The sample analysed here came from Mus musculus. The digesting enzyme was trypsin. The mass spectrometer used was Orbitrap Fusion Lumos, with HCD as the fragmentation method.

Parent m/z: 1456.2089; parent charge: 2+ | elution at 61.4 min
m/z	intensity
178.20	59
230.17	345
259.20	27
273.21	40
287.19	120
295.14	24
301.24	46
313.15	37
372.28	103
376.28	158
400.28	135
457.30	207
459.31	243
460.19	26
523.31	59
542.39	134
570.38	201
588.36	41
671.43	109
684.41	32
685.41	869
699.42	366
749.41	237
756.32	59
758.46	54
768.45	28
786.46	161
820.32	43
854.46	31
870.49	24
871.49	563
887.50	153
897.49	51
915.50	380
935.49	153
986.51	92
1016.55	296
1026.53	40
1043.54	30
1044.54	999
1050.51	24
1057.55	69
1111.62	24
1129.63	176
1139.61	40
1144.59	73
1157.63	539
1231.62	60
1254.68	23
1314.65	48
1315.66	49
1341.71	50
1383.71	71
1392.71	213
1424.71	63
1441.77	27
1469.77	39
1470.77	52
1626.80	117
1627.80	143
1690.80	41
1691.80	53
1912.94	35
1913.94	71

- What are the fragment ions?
  376.28 (y1), 523.31 (y2), 749.41 (y4), 935.49 (y5), 1050.51 (y6), 287.19 (b1), 400.28 (b2), 457.30 (b3), 570.38 (b4), 699.42 (b5), 786.46 (b6), 915.50 (b7), 1044.54 (b8), 1157.63 (b9), 1254.68 (b10), 1341.71 (b11), 1469.77 (b12), 459.31 (y2-CH4SO), 588.36 (y3-CH4SO), 685.41 (y4-CH4SO), 871.49 (y5-CH4SO), 986.51 (y6-CH4SO), 1057.55 (y7-CH4SO), 1144.59 (y8-CH4SO), 1231.62 (y9-CH4SO), 1690.80 (y13-CH4SO), 768.45 (b6-H2O), 897.49 (b7-H2O), 1026.53 (b8-H2O), 1139.61 (b9-H2O), 1912.94 (b17-CH4SO), 259.20 (a1), 372.28 (a2), 542.39 (a4), 671.43 (a5), 758.46 (a6), 887.50 (a7), 1016.55 (a8), 1129.63 (a9), 1441.77 (a12), 295.14 (PSQ-H2O internal), 313.15 (PSQ internal), 460.19 (PSQM[+15.9949] internal), 230.17 (intact tag), 1470.77 (b12 M+1), 1691.80 (y13-CH4SO M+1), 1913.94 (b17-CH4SO M+1)

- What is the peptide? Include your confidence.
  [+229.1629]-GLGLESEELPSQM[+15.9949]SSADWPEM[+15.9949]K[+229.1629]
Est. probability: 99%
Not ruled out: n/a

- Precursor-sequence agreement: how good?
  Error in ppm: 0.0 (calculated m/z 1456.2089).

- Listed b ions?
  b1, b2, b3, b4, b5, b6, b7, b8, b9, b10, b11 and b12.

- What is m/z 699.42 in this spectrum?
  At m/z 699.42: b5, corresponding to the first 5 residues (GLGLE), charge 1+.